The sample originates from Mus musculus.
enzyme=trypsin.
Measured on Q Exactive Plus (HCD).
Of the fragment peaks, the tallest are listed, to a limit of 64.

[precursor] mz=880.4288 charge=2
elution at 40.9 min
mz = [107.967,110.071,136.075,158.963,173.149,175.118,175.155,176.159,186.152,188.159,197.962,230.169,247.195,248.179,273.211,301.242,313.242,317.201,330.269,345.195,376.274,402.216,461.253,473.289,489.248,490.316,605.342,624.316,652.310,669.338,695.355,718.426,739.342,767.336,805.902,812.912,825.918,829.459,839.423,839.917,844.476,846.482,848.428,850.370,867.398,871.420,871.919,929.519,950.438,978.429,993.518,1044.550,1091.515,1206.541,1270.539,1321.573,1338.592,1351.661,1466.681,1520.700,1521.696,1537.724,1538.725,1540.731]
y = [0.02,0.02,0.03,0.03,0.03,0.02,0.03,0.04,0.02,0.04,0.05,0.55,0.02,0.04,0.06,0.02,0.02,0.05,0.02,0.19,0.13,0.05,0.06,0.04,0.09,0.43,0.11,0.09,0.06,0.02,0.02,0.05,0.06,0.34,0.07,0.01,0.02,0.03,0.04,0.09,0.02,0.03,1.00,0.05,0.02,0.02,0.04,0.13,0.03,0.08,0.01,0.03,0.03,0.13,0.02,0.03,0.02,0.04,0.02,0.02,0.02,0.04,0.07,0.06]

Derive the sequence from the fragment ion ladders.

The 2+ precursor ion, m/z 880.4288, has neutral mass 1758.843 Da.

y ions: C-terminus first, starting mass water plus a proton (19.018):
y1 376.274: +357.256 = K(+229.16)
y2 490.316: +114.042 = N
y3 605.342: +115.026 = D
y4 718.426: +113.084 = L/I
y5 846.482: +128.056 = Q
y6 993.518: +147.036 = M(+15.99)
Remaining mass between the last y ion and MH+: 766.33 = a gap of unknown composition

b series, N-terminal end first, starting from the mass of a proton (1.007):
b1 345.195: +344.188 = D with the terminal +229.16
b2 402.216: +57.021 = G
b3 489.248: +87.032 = S
b4 652.310: +163.062 = Y
b5 767.336: +115.026 = D
b(n) 1270.539: +503.203 = a gap of unknown composition
From the end of the b ladder to the whole peptide (MH+, less water): 471.30 = perhaps K(+229.16) + N (order unknown)

The matching sequence is (+229.16)-DGSYDM(+15.99)QIDNK(+229.16), which has a calculated mass of 1758.850 Da. The ladders do not distinguish L from I.

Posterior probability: 99%
Peak identities:
immonium Y	136.075
tag ion	230.169
a1	317.201
b1	345.195
y1	376.274
b2	402.216
a3	461.253
y2-NH3	473.289
b3	489.248
y2	490.316
y3	605.342
a4	624.316
b4	652.310
y4	718.426
a5	739.342
b5	767.336
y5-NH3	829.459
y5	846.482
parent-CH4SO^2+	848.428
b6-CH4SO	850.370
parent-H2O^2+	871.420
parent-NH3^2+	871.919
y6-CH4SO	929.519
b7-CH4SO	978.429
y6	993.518
y7-CH4SO	1044.550
y7-NH3	1091.515
b9-CH4SO	1206.541
b9	1270.539
y10-CH4SO	1351.661